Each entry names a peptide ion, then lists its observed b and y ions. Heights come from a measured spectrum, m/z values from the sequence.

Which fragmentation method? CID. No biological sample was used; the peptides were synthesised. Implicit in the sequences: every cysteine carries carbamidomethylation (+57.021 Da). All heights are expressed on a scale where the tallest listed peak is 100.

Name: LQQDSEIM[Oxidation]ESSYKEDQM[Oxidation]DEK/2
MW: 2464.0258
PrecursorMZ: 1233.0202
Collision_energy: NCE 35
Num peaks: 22
485.2354 1 b4
666.2763 6 y5
701.3101 2 b6
781.3033 2 y6
814.3941 1 b7
910.3458 4 y7
990.9061 9 y16^2
1038.4408 4 y8
1048.4196 3 y17^2
1090.4722 2 b9
1095.4460 7 b18^2
1112.4489 3 y18^2
1159.9674 3 b19^2
1177.5042 1 b10
1201.5042 100 y9
1288.5361 3 y10
1375.5682 6 y11
1504.6108 3 y12
1651.6462 3 y13
1684.7371 2 b14
1764.7302 1 y14
1799.7640 7 b15

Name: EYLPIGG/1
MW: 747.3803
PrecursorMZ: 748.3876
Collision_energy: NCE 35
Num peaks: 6
343.1976 100 y4
406.1973 2 b3
456.2816 12 y5
503.2500 2 b4
616.3341 19 b5
673.3555 21 b6

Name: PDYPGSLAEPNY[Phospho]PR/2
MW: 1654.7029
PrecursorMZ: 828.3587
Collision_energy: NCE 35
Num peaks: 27
272.1717 6 y2
376.1503 33 b3
473.2031 11 b4
515.2014 2 y3
520.2341 1 y8^2
530.2245 9 b5
563.7501 2 y9^2
592.2608 6 y10^2
617.2566 12 b6
629.2443 7 y4
640.7872 24 y11^2
722.3188 56 y12^2
726.2971 100 y5
730.3406 17 b7
779.8323 81 y13^2
801.3777 22 b8
855.3397 5 y6
926.3768 34 y7
930.4203 40 b9
1027.4731 1 b10
1039.4608 17 y8
1126.4929 11 y9
1141.5160 3 b11
1183.5143 8 y10
1280.5671 50 y11
1384.5457 9 b12
1481.5985 6 b13

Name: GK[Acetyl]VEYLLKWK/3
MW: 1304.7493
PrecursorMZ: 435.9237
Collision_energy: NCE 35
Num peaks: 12
228.1343 13 b2
287.6892 1 y4^2
327.2027 4 b3
333.1921 1 y2
344.2312 1 y5^2
425.7629 7 y6^2
461.2871 2 y3
490.2842 14 y7^2
539.8184 100 y8^2
574.3712 3 y4
619.3086 1 b5
850.5186 2 y6

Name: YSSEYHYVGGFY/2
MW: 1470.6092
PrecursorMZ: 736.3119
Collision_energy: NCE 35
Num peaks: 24
251.1026 5 b2
329.1496 27 y2
386.1711 5 y3
443.1925 25 y4
467.1772 5 b4
542.2609 9 y5
543.7300 2 b9^2
572.2407 1 b10^2
611.2642 13 y10^2
630.2406 5 b5
645.7749 88 b11^2
654.7802 6 y11^2
705.3243 11 y6
767.2995 13 b6
842.3832 14 y7
930.3629 13 b7
1005.4465 18 y8
1029.4313 100 b8
1086.4528 24 b9
1134.4891 4 y9
1143.4741 30 b10
1221.5211 27 y10
1290.5426 35 b11
1308.5531 5 y11

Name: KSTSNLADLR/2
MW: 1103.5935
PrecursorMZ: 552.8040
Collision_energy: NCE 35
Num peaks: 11
175.1190 3 y1
288.2030 83 y2
474.2671 2 y4
587.3511 2 y5
631.3409 1 b6
701.3940 2 y6
702.3781 2 b7
788.4261 3 y7
817.4050 100 b8
889.4738 6 y8
976.5058 19 y9

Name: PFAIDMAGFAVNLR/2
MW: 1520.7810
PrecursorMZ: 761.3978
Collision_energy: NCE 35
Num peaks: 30
245.1284 15 b2
288.2030 9 y2
316.1656 32 b3
402.2459 32 y3
424.2429 2 y8^2
429.2496 21 b4
489.7631 5 y9^2
501.3144 35 y4
544.2766 45 b5
547.2766 20 y10^2
572.3515 36 y5
603.8186 9 y11^2
639.3372 9 y12^2
675.3171 28 b6
712.8714 14 y13^2
719.4199 46 y6
746.3542 54 b7
776.4413 100 y7
803.3756 16 b8
847.4785 82 y8
950.4440 26 b9
978.5189 52 y9
1021.4811 25 b10
1093.5459 85 y10
1120.5496 18 b11
1206.6300 21 y11
1234.5925 5 b12
1277.6671 26 y12
1347.6765 6 b13
1424.7355 2 y13

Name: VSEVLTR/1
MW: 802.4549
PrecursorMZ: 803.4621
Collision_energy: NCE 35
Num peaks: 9
276.1666 3 y2
316.1503 18 b3
389.2507 5 y3
415.2187 11 b4
488.3191 100 y4
528.3028 7 b5
617.3617 7 y5
629.3505 4 b6
704.3937 4 y6

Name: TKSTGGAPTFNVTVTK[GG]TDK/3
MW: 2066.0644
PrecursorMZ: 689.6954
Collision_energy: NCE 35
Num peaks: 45
230.1499 8 b2
262.1397 4 y2
317.1819 3 b3
353.6901 2 y5^2
363.1874 10 y3
401.2087 1 b9^2
403.2243 3 y6^2
418.2296 2 b4
453.7482 15 y7^2
475.2511 5 b5
503.2824 7 y8^2
531.7643 16 b11^2
532.2725 8 b6
560.3038 10 y9^2
581.2986 36 b12^2
603.3097 31 b7
605.3253 24 y4
631.8224 17 b13^2
633.8381 13 y10^2
681.3566 10 b14^2
700.3624 2 b8
706.3730 68 y5
731.8804 6 b15^2
732.8883 17 y12^2
768.4069 2 y13^2
796.9175 7 y14^2
801.4101 8 b9
805.4414 88 y6
825.4283 8 y15^2
852.9494 12 b16^2
875.9521 7 y16^2
903.4733 6 b17^2
906.4891 100 y7
919.4681 41 y17^2
948.4785 8 b10
960.9867 18 b18^2
983.5156 3 y18^2
1005.5575 12 y8
1062.5215 10 b11
1119.6005 7 y9
1161.5898 10 b12
1262.6376 2 b13
1266.6688 1 y10
1361.7059 2 b14
1464.7693 3 y12

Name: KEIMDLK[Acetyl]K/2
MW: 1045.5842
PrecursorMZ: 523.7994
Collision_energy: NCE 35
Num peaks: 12
258.1448 6 b2
317.2183 9 y2
371.2289 8 b3
430.3024 43 y3
502.2694 9 b4
545.3293 15 y4
617.2963 33 b5
676.3698 34 y5
730.3804 5 b6
789.4539 74 y6
900.4859 41 b7
918.4965 100 y7

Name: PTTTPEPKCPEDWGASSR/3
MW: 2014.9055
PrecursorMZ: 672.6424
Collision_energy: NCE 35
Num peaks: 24
199.1077 2 b2
349.1830 2 y3
401.2031 8 b4
420.2201 2 y4
477.2416 12 y5
502.7253 9 y9^2
506.7420 2 b9^2
582.7405 7 y10^2
619.7897 4 b11^2
627.2985 8 b6
663.3209 17 y6
695.3145 31 y12^2
759.8357 3 y13^2
770.3428 2 b13^2
778.3478 6 y7
808.3621 100 y14^2
852.4462 4 b8
858.8859 18 y15^2
907.3904 1 y8
909.4098 50 y16^2
959.9336 15 y17^2
1004.4432 10 y9
1012.4768 2 b9
1164.4739 3 y10